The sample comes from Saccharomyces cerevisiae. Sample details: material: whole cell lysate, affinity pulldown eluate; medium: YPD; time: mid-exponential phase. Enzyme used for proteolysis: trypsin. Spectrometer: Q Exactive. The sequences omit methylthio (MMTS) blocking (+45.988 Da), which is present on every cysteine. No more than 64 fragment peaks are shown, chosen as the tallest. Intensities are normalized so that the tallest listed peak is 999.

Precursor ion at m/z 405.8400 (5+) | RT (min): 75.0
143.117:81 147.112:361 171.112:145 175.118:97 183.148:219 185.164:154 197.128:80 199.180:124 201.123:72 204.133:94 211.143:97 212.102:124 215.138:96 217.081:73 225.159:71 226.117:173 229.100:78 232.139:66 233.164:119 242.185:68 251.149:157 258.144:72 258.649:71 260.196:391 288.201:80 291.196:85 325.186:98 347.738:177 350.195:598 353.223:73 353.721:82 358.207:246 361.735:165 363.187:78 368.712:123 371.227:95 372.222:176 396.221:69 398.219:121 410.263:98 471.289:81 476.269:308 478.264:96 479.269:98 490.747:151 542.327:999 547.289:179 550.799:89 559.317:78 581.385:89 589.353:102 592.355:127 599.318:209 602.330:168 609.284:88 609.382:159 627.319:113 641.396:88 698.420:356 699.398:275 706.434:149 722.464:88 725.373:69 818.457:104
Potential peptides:
1. KRPNIIPIIEDARHPQK - 99%
PTMs: none | Elemental formula: C90H153N29O24 | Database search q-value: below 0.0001 | Protein match: rRNA 2'-O-methyltransferase fibrillarin (NOP1, P15646) | Species: Saccharomyces cerevisiae
Peak identities:
143.117 81 none
147.112 361 y1
171.112 145 none
175.118 97 none
183.148 219 none
185.164 154 none
197.128 80 none
199.180 124 none
201.123 72 none
204.133 94 none
211.143 97 none
212.102 124 none
215.138 96 none
217.081 73 none
225.159 71 none
226.117 173 none
229.100 78 none
232.139 66 none
233.164 119 none
242.185 68 none
251.149 157 none
258.144 72 y2-NH3
258.649 71 none
260.196 391 none
288.201 80 none
291.196 85 none
325.186 98 none
347.738 177 none
350.195 598 none
353.223 73 b6-NH3^2
353.721 82 none
358.207 246 none
361.735 165 b6^2
363.187 78 none
368.712 123 y6^2
371.227 95 none
372.222 176 y3
396.221 69 none
398.219 121 none
410.263 98 b7^2
471.289 81 none
476.269 308 none
478.264 96 none
479.269 98 b4-NH3
490.747 151 y8^2
542.327 999 none
547.289 179 y9^2
550.799 89 none
559.317 78 none
581.385 89 a5
589.353 102 none
592.355 127 b5-NH3
599.318 209 none
602.330 168 none
609.284 88 none
609.382 159 b5
627.319 113 none
641.396 88 none
698.420 356 none
699.398 275 none
706.434 149 none
722.464 88 b6
725.373 69 none
818.457 104 none